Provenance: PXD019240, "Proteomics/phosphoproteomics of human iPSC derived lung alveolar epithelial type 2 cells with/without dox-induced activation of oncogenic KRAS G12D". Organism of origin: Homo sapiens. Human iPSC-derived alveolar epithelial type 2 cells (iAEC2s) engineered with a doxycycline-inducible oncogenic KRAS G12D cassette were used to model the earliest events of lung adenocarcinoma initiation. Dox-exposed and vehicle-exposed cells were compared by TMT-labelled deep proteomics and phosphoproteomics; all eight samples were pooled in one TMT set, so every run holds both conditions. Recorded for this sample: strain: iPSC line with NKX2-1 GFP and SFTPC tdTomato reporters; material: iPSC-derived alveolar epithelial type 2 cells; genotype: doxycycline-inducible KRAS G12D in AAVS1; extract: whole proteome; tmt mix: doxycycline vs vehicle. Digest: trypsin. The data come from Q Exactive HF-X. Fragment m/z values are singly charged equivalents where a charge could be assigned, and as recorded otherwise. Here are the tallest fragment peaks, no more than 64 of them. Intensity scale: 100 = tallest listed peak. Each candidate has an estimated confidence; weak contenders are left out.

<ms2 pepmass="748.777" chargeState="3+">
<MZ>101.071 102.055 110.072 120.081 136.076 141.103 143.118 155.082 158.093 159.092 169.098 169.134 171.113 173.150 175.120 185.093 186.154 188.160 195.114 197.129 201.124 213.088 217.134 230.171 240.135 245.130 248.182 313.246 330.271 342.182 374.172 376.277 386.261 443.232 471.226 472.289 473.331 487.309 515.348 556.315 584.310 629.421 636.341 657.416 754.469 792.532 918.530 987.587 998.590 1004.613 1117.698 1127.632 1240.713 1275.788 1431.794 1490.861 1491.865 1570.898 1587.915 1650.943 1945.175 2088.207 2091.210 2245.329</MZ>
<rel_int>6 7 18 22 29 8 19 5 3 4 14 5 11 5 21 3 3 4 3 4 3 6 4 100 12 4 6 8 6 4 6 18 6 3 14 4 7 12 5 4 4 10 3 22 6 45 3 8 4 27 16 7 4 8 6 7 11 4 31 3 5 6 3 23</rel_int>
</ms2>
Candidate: GIEK[TMT6plex]PPFELPDFIK[TMT6plex]R (prob. 99%)
Modified residues: a TMT 6/10/11-plex tag on K4 and a TMT 6/10/11-plex tag on K14
Molecular formula: C101[13C]8H172N22[15N]2O26
Backbone bonds with an ion: 9 of 14
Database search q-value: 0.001
From protein: Splicing factor 3B subunit 2 (SF3B2, Q13435)
Position in protein: 516-530
Protein's organism: Homo sapiens
Neutral mass: 2243.309 Da
Order not fixed by the main ion series: G1-I2, P6-F7, P10-D11, F12-K14
Matched peaks:
tag ion	230.171
y4	792.532
y11	1587.915
y6	1004.613
b4	657.416
imm. F	120.081
y1	175.120
a2	143.118
y7	1117.698
int PPFE	471.226
y10 M+1	1491.865
b2	171.113
a4	629.421
y6-NH3	987.587
b8	1127.632
y10	1490.861
imm. E	102.055
b5	754.469
int PFE	374.172
y2-NH3	515.348
y12	1945.175
int PPFEL	584.310
b9	1240.713
int PPF	342.182
y11-NH3	1570.898
b7	998.590
y1-NH3	158.093